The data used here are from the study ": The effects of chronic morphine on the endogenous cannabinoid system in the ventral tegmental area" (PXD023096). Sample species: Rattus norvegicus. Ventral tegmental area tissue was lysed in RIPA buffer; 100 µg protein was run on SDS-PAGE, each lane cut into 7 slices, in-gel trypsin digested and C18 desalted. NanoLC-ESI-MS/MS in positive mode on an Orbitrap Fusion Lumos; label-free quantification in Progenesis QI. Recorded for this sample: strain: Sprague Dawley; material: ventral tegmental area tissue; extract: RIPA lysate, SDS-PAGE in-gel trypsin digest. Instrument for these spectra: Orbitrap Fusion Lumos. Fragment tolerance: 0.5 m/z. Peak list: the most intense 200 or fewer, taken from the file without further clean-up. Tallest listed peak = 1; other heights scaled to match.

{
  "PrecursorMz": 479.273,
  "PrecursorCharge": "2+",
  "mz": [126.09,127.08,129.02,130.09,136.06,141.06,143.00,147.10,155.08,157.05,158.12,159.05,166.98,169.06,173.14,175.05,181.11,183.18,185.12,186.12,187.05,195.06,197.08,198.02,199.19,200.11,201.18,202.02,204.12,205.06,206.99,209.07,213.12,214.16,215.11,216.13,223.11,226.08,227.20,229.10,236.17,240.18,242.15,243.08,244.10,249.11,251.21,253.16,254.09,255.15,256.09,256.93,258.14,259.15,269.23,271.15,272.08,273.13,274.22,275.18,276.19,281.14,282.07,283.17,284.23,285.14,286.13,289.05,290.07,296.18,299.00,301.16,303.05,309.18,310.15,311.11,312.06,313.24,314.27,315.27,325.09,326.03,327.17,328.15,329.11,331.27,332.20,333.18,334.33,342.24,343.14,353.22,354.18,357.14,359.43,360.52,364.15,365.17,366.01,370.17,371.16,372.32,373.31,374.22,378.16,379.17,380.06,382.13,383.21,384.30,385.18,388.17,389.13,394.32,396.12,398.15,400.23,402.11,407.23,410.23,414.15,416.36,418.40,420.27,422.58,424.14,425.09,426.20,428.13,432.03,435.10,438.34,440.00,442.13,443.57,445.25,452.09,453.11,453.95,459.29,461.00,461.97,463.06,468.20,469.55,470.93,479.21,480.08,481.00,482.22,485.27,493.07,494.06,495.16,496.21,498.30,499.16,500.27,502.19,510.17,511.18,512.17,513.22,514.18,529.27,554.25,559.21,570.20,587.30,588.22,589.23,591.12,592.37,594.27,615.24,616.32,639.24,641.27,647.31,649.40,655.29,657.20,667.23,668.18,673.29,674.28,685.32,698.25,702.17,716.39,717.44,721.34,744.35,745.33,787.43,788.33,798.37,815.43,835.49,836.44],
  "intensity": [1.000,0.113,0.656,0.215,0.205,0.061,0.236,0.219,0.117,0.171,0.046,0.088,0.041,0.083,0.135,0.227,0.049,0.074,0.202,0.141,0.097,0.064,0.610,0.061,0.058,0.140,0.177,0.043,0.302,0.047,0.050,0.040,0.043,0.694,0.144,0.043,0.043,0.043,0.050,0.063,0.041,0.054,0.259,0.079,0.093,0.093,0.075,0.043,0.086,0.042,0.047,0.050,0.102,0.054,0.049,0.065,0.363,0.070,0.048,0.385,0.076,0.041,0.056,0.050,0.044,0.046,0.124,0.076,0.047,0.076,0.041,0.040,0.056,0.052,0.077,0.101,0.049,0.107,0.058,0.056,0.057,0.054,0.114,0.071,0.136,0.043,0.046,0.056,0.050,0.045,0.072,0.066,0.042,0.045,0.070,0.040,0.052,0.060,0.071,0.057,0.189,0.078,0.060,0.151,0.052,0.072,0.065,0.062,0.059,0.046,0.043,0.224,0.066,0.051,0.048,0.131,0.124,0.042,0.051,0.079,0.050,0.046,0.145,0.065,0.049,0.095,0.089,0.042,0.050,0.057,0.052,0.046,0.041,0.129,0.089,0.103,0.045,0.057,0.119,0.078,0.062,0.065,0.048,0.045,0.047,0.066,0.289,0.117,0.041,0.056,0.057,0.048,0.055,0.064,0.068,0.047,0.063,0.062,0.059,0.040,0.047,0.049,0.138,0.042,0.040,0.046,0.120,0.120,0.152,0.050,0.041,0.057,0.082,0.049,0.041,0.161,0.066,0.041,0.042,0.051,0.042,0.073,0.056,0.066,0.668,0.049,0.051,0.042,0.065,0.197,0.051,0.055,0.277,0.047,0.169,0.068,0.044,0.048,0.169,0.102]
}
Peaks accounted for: y1-H2O = 129.02 | y1 = 147.10 | y2 = 204.12 | a2 = 214.16 | b2 = 242.15 | y3-NH3 = 258.14 | y3 = 275.18 | b3-H2O = 353.22 | b3 = 371.16 | y4 = 388.17 | y4 M+1 = 389.13 | b4 = 442.13 | b5 = 570.20 | y6 = 587.30 | y6 M+1 = 588.22 | y7 = 716.39 | y7 M+1 = 717.44 | y8 = 787.43 | y8 M+1 = 788.33
Matches:
- K(+42.01)AEAQIAGK 0.98
Elemental formula: C41H72N12O14
Explained intensity: 21%
Bond coverage: 8 of 8
From protein: Aspartate aminotransferase, mitochondrial (Got2, P00507)
Protein positions: 82-90
Species: Rattus norvegicus
Measured neutral mass: 956.531 Da
Residues whose order the peaks leave open: none